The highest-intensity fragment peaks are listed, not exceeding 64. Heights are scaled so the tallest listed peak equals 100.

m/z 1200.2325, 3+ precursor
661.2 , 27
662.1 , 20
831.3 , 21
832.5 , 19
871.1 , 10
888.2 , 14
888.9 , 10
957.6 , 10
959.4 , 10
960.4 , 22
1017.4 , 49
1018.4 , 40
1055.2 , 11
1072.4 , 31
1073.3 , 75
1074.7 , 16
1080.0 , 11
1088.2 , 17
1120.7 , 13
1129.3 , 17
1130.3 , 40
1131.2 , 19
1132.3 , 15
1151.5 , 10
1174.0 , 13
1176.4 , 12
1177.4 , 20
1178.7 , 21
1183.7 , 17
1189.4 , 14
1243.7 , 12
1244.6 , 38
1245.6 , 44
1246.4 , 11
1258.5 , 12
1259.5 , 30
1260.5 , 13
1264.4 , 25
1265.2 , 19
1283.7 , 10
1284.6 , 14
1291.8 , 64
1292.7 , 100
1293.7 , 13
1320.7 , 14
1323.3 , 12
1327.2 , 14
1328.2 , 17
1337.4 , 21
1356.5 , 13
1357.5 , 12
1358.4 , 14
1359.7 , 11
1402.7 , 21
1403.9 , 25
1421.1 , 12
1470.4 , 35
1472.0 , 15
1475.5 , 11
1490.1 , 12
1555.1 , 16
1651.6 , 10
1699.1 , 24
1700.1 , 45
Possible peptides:
  (tmt)-NTPSMQALGES(ph)PESSSSELLNLGEGLGLDSNR, 60%
  (tmt)-NTPSMQALGESPESSS(ph)SELLNLGEGLGLDSNR, 5%
  (tmt)-NTPSMQALGESPES(ph)SSSELLNLGEGLGLDSNR, 5%
  (tmt)-NTPSMQALGESPESS(ph)SSELLNLGEGLGLDSNR, 5%
What each peak is (first sequence):
y6: 661.2
y8: 831.3
b7: 959.4
y9: 960.4
y10: 1017.4
y10 isotope: 1018.4
b19-H3PO4++ or b8: 1072.4
y11: 1130.3
y11 isotope: 1131.2
y12: 1244.6
b10: 1258.5
b22++: 1291.8
y25++: 1320.7
y26++: 1356.5
b26-H3PO4++: 1421.1
b28++: 1555.1
b13: 1651.6

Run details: Sample: Homo sapiens. Sample details: strain: HEK293T; material: cells; extract: phosphopeptide enrichment (Fe-NTA); fraction: 5. Cleaved with trypsin. The instrument was Orbitrap Fusion Lumos, and the fragmentation method was CID. Fragment tolerance: 0.5 m/z.